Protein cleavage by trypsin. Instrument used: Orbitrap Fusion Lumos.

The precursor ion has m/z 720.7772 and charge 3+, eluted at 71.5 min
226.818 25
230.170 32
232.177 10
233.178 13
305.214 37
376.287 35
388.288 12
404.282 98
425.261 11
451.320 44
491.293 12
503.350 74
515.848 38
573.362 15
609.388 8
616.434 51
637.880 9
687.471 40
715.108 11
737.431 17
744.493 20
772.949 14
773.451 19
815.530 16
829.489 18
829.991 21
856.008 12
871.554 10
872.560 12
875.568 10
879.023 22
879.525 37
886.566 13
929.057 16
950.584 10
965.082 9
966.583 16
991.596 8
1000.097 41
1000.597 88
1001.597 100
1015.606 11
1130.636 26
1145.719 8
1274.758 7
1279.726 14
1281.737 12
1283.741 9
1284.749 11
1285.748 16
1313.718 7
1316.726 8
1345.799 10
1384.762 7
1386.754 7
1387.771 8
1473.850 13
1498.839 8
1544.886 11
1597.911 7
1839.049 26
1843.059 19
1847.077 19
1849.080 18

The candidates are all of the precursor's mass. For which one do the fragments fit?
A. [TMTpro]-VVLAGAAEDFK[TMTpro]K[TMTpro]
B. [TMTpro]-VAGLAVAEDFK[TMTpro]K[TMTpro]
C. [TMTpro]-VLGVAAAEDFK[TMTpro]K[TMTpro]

A, peptide [TMTpro]-VVLAGAAEDFK[TMTpro]K[TMTpro]. Totals of matched b and y ions: 22 for A, 13 for B and 14 for C.

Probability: 0.99
Peaks accounted for: y1+ = 451.320; y3++ = 515.848; y4+ = 1145.719; y4++ = 573.362; y5+ = 1274.758; y5++ = 637.880; y6+ = 1345.799; y8+ = 1473.850; y8++ = 737.431; y9+ = 1544.886; y9++ = 772.949; y10++ = 829.489; y11++ = 879.023; b1+ = 404.282; b2+ = 503.350; b3+ = 616.434; b4+ = 687.471; b5+ = 744.493; b6+ = 815.530; b7+ = 886.566; b8+ = 1015.606; b9+ = 1130.636; a1+ = 376.287; precursor-NH3+++ = 715.108; whole tag = 305.214; y9++ 13C = 773.451; y10++ 13C = 829.991; y11++ 13C = 879.525